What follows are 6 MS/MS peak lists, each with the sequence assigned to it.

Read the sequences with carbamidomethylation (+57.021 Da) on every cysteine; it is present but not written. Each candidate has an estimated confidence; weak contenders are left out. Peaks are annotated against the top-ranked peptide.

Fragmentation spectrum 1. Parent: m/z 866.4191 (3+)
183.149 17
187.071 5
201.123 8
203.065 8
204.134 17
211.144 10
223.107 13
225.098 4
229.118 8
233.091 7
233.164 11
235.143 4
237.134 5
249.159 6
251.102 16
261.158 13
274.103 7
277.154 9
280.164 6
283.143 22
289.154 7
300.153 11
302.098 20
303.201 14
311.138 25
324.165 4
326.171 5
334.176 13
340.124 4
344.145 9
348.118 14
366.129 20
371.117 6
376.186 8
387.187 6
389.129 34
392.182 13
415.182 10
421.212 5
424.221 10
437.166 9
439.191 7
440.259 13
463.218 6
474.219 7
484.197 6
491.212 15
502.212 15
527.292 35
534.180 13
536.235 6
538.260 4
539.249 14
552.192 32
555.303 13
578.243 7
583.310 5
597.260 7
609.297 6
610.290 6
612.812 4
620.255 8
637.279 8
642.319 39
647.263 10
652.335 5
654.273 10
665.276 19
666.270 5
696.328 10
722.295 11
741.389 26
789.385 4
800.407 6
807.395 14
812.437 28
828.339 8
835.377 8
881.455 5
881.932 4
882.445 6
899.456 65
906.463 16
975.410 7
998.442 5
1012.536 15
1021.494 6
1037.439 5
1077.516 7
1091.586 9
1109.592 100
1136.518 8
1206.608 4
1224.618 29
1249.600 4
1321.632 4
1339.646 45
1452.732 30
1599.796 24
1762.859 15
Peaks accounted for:
- y2+ +GK, 204.13
- y3+ +V, 303.20
- y4+ +H, 440.26
- y5+ +S, 527.29
- y6+ +D, 642.32
- y7+ +V, 741.39
- y9+ +SA, 899.46
- y10+ +L, 1012.54
- y11+ +P, 1109.59
- y11++, 555.30
- y12+ +D, 1224.62
- y12++, 612.81
- y13+ +D, 1339.65
- y14+ +L, 1452.73
- y15+ +F, 1599.80
- y15++, 800.41
- y16+ +Y, 1762.86
- y16++, 881.93
- b3+ +AVY, 334.18
- b4+ +S, 421.21
- b5+ +D, 536.24
- b7+ +AD, 722.30
- b8+ +I, 835.38
- b9+ +Y, 998.44
- y9-H2O+, 881.46
- y11-H2O+, 1091.59
- y12-H2O+, 1206.61
- y13-H2O+, 1321.63
- PL-CO internal, 183.15
- DA internal, 187.07
- LS internal, 201.12
- SD internal, 203.07
- PL internal, 211.14
- YS-CO internal, 223.11
- SH internal, 225.10
- DI internal, 229.12
- YS-H2O internal, 233.09
- FL-CO internal, 233.16
- HV internal, 237.13
- IY-CO internal, 249.16
- YS internal, 251.10
- FL internal, 261.16
- SDA internal, 274.10
- IY internal, 277.15
- YF-CO internal, 283.14
- ADI internal, 300.15
- DAD internal, 302.10
- YF internal, 311.14
- SHV internal, 324.17
- DPL internal, 326.17
- DSH internal, 340.12
- LDD internal, 344.15
- YSD-H2O internal, 348.12
- YSD internal, 366.13
- FLD internal, 376.19
- SDAD internal, 389.13
- DIY internal, 392.18
- DADI internal, 415.18
- IYF internal, 424.22
- YSDA internal, 437.17
- VDSH internal, 439.19
- ADIY internal, 463.22
- FLDD internal, 491.21
- DIYF internal, 539.25
- PLSAVD internal, 583.31
Call: AVYSDADIYFLDDPLSAVDSHVGK (confident, 99%)
Molecular formula: C117H173N27O40 | Monoisotopic mass: 2596.2333 Da | Precursor error: +0.8 ppm | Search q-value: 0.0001 | Measured neutral mass: 2596.235 Da | Residues whose order the peaks leave open: A1-Y3, A6-D7, S16-A17, G23-K24

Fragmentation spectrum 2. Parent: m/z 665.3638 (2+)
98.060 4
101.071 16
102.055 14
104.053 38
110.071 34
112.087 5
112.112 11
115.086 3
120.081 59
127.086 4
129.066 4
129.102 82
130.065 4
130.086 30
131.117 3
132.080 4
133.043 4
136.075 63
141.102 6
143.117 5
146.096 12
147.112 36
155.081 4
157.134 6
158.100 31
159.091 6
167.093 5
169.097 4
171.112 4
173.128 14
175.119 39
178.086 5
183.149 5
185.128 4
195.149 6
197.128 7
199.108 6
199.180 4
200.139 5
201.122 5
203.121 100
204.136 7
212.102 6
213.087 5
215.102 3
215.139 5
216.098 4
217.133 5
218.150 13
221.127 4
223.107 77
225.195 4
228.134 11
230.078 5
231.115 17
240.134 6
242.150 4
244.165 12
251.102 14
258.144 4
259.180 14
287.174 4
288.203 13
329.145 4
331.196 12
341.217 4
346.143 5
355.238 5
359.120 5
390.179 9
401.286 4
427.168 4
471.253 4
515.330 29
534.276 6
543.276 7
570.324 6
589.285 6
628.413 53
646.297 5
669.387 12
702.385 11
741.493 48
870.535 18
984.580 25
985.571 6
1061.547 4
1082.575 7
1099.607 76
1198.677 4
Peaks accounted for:
- y1+ +R, 175.12
- y2+ +L, 288.20
- y3+ +I, 401.29
- y4+ +N, 515.33
- y5+ +L, 628.41
- y6+ +I, 741.49
- y7+ +E, 870.54
- y8+ +N, 984.58
- y9+ +D, 1099.61
- y10+ +V, 1198.68
- b2+ +MV, 231.12
- b3+ +D, 346.14
- y9-NH3+, 1082.58
- a2+, 203.12
- VDN internal, 329.15
- ILN internal, 341.22
- DNE internal, 359.12
- E immonium, 102.06
- M immonium, 104.05
- R-NH3 immonium, 112.09
Call: MVDNEILNILR (confident, 99%)
Molecular formula: C57H100N16O18S | Monoisotopic mass: 1328.7122 Da | Precursor error: +0.6 ppm | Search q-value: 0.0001 | Protein's organism: Aedes aegypti | Measured neutral mass: 1328.713 Da | Residues whose order the peaks leave open: none

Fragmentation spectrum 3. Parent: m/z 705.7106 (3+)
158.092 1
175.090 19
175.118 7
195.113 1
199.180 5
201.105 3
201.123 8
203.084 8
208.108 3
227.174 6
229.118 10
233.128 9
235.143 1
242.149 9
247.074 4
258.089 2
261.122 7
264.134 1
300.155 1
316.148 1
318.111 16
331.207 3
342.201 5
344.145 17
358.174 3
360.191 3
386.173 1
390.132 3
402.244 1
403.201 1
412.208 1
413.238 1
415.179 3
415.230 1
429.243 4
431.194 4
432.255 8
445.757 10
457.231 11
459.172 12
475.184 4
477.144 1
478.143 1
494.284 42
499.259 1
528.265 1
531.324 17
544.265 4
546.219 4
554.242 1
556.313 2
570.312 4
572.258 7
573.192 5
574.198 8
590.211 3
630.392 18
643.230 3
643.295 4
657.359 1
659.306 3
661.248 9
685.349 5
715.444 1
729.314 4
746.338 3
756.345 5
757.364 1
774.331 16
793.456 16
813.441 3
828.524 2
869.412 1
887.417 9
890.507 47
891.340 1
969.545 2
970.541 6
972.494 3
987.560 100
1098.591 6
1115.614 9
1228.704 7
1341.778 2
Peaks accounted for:
- y1+ +R, 175.12
- y3+ +GV, 331.21
- y4+ +T, 432.26
- y5+ +V, 531.32
- y6+ +V, 630.39
- y7+ +Y, 793.46
- y8+ +P, 890.51
- y8++, 445.76
- y9+ +P, 987.56
- y9++, 494.28
- y10+ +Q, 1115.61
- y11+ +L, 1228.70
- y12+ +I, 1341.78
- b2+ +AM, 203.08
- b3+ +D, 318.11
- b4+ +L, 431.19
- b5+ +D, 546.22
- b6+ +D, 661.25
- b7+ +I, 774.33
- b8+ +I, 887.42
- y1-NH3+, 158.09
- y4-NH3+, 415.23
- y9-H2O+, 969.55
- y9-NH3+, 970.54
- y10-NH3+, 1098.59
- b8-H2O+, 869.41
- a2+, 175.09
- a4+, 403.20
- a7+, 746.34
- PP internal, 195.11
- II-CO internal, 199.18
- VT internal, 201.12
- II internal, 227.17
- DL internal, 229.12
- PY-CO internal, 233.13
- LQ internal, 242.15
- MD internal, 247.07
- PY internal, 261.12
- DII internal, 342.20
- DLD internal, 344.15
- PPY internal, 358.17
- PYV internal, 360.19
- LDDI internal, 457.23
- DLDD internal, 459.17
- MDLD internal, 475.18
- PPYVV internal, 556.31
- PPYVVT internal, 657.36
Call: AMDLDDIILQPPYVVTGVR (confident, 99%)
Molecular formula: C95H155N23O29S | Monoisotopic mass: 2114.1082 Da | Precursor error: +0.8 ppm | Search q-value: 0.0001 | Measured neutral mass: 2114.110 Da | Residues whose order the peaks leave open: A1-M2, G17-V18

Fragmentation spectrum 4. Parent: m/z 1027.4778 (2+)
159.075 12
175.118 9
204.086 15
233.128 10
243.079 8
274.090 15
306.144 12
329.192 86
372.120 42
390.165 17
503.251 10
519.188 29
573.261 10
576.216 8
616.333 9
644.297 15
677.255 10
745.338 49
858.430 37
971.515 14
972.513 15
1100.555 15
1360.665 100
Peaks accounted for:
- y1+ +R, 175.12
- y3+ +GP, 329.19
- y5+ +ED, 573.26
- y6+ +A, 644.30
- y7+ +T, 745.34
- y8+ +L, 858.43
- y9+ +L, 971.52
- y10+ +E, 1100.56
- y12+ +PY, 1360.67
- GT internal, 159.08
- FGT internal, 306.14
- PYE internal, 390.17
- PYEL internal, 503.25
- PYELL internal, 616.33
- y9+ iso1, 972.51
Call: CVEFGTPYELLTAEDGPR (confident, 99%)
Molecular formula: C90H136N22O31S | Monoisotopic mass: 2052.9463 Da | Precursor error: -2.5 ppm | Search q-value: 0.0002 | Measured neutral mass: 2052.941 Da | Residues whose order the peaks leave open: C1-T6, P7-Y8, E14-D15, G16-P17

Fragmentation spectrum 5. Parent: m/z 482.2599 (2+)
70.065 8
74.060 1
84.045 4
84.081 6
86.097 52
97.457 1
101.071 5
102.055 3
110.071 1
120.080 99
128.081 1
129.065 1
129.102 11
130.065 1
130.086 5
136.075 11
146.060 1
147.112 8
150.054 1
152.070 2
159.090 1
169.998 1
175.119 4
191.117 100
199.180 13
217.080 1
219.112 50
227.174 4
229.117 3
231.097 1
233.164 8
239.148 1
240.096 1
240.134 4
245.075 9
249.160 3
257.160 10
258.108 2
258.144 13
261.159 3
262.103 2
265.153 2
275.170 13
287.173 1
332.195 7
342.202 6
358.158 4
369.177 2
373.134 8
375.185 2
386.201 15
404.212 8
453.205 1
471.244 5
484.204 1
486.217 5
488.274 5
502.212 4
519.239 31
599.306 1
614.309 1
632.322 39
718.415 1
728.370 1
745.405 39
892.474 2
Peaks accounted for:
- y1+ +K, 147.11
- y2+ +Q, 275.17
- y3+ +E, 404.21
- y4+ +D, 519.24
- y5+ +I, 632.32
- y6+ +L, 745.41
- y7+ +F, 892.47
- b2+ +AF, 219.11
- b3+ +L, 332.20
- y1-H2O+, 129.10
- y1-NH3+, 130.09
- y2-H2O+, 257.16
- y2-NH3+, 258.14
- y3-H2O+, 386.20
- y4-NH3+, 502.21
- y5-H2O+, 614.31
- a2+, 191.12
- LI-CO internal, 199.18
- DE-CO internal, 217.08
- LI internal, 227.17
- ID internal, 229.12
- FL-CO internal, 233.16
- EQ-H2O internal, 240.10
- DE internal, 245.08
- EQ internal, 258.11
- FL internal, 261.16
- LID internal, 342.20
- IDE internal, 358.16
- DEQ internal, 373.13
- LIDE internal, 471.24
- IDEQ internal, 486.22
- E-H2O immonium, 84.05
- K-NH3 immonium, 84.08
- L/I immonium, 86.10
- Q immonium, 101.07
- E immonium, 102.06
- F immonium, 120.08
Call: AFLIDEQK (confident, 99%)
Molecular formula: C44H70N10O14 | Monoisotopic mass: 962.5073 Da | Precursor error: -2.1 ppm | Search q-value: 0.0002 | Measured neutral mass: 962.505 Da | Residues whose order the peaks leave open: none

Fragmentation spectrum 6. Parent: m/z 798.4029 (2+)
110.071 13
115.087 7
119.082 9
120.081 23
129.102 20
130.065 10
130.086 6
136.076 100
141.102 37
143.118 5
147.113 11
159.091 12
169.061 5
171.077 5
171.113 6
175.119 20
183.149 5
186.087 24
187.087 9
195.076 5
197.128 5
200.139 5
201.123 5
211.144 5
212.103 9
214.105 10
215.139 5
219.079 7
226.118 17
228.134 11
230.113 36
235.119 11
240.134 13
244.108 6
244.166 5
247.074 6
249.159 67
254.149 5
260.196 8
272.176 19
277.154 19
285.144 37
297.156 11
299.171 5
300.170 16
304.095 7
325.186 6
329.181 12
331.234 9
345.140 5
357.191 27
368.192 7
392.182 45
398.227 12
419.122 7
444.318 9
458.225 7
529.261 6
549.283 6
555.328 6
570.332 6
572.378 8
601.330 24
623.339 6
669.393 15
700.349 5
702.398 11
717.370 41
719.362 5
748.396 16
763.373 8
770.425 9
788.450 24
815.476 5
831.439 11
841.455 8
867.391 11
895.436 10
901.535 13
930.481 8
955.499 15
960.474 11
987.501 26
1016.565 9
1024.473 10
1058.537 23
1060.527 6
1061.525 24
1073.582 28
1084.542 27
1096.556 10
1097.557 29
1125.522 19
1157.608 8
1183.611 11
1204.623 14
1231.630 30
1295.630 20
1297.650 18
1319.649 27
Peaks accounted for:
- y1+ +K, 147.11
- y2+ +L, 260.20
- y3+ +A, 331.23
- y4+ +L, 444.32
- y5+ +Q, 572.38
- y7+ +SE, 788.45
- y8+ +I, 901.54
- y9+ +D, 1016.57
- y10+ +G, 1073.58
- y1-H2O+, 129.10
- y1-NH3+, 130.09
- F immonium, 120.08
Call: FLDM(ox)GDISEQLALK (probable, 90%)
Molecular formula: C70H114N16O24S | Monoisotopic mass: 1594.7913 Da | Precursor error: -0.0 ppm | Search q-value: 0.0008 | Measured neutral mass: 1594.791 Da | Residues whose order the peaks leave open: F1-M4, S8-E9

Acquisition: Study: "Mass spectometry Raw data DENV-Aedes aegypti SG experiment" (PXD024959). Species in the dataset: Aedes aegypti and Dengue virus. Protease used: trypsin.